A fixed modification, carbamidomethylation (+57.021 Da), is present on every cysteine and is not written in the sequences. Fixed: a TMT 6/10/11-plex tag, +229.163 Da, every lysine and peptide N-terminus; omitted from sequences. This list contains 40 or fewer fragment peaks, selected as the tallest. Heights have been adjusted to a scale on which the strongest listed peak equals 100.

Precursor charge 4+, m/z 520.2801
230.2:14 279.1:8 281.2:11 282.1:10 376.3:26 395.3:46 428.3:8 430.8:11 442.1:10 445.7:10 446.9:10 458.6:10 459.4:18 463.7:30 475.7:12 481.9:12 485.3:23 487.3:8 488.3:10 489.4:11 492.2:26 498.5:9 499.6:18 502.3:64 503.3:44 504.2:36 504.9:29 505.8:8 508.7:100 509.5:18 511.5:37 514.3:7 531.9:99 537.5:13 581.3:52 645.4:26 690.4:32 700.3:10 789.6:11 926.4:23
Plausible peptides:
- SPFEVQVGPEAGM[+15.9949]QK [99%]
PTMs: oxidation on M13; Chemical formula: C86[13C]8H150N20[15N]2O28S; Monoisotopic mass: 2077.0920 Da; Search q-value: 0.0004; Protein's organism: Homo sapiens; Precursor neutral mass: 2077.091 Da; Residues the ladder does not order: S1-V5, P9-Q14
Fragment assignments:
230.2 14 unknown
279.1 8 unknown
281.2 11 unknown
282.1 10 unknown
376.3 26 y1
395.3 46 b5++
428.3 8 unknown
430.8 11 unknown
442.1 10 unknown
445.7 10 unknown
446.9 10 unknown
458.6 10 unknown
459.4 18 unknown
463.7 30 unknown
475.7 12 unknown
481.9 12 unknown
485.3 23 unknown
487.3 8 y2-NH3
488.3 10 unknown
489.4 11 unknown
492.2 26 unknown
498.5 9 unknown
499.6 18 unknown
502.3 64 unknown
503.3 44 unknown
504.2 36 unknown
504.9 29 unknown
505.8 8 unknown
508.7 100 b7++
509.5 18 unknown
511.5 37 unknown
514.3 7 unknown
531.9 99 y8++
537.5 13 b8++
581.3 52 y9++
645.4 26 y10++
690.4 32 b4 or y4-H2O
700.3 10 unknown
789.6 11 b5
926.4 23 unknown

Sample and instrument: Sample source (organism): Homo sapiens. Experimental condition: fraction: 5. The proteins had been digested by trypsin. For these measurements the instrument was Orbitrap Fusion Lumos and fragmentation was done by CID. The fragment scans are low resolution (about ±0.5 m/z).